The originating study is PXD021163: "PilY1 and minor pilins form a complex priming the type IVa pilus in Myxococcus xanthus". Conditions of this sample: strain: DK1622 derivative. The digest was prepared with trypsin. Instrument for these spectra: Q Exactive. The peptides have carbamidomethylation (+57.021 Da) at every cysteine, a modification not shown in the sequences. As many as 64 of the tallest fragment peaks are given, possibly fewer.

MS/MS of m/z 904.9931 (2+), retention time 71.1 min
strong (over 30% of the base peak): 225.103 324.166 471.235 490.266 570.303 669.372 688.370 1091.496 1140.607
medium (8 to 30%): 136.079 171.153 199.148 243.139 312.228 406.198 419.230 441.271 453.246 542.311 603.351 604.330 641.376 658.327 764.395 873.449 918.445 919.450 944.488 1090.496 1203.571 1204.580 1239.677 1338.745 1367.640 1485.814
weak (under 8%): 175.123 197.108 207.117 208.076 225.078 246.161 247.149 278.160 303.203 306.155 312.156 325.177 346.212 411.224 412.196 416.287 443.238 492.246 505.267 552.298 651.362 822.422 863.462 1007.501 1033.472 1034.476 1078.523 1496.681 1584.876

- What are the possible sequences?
  SHVFVVPVAGGAPVDVMK, probability 99%

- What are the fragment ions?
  [(492.246, "y4"), (688.370, "y6"), (873.449, "y9"), (944.488, "y10"), (1140.607, "y12"), (1239.677, "y13"), (1338.745, "y14"), (1485.814, "y15"), (1584.876, "y16"), (324.166, "b3"), (471.235, "b4"), (570.303, "b5"), (669.372, "b6"), (306.155, "b3-H2O"), (552.298, "b5-H2O"), (651.362, "b6-H2O"), (443.238, "a4"), (542.311, "a5"), (641.376, "a6"), (312.156, "PVD internal"), (346.212, "VFV internal"), (411.224, "PVDV internal"), (453.246, "PVAGGA internal")]
Probable co-eluting peptide: VVLEYIGDGQEMANLR [z=2] - b3 312.228, b4 441.271, b5 604.330, y8 918.445, y9 1033.472, y10 1090.496, y11 1203.571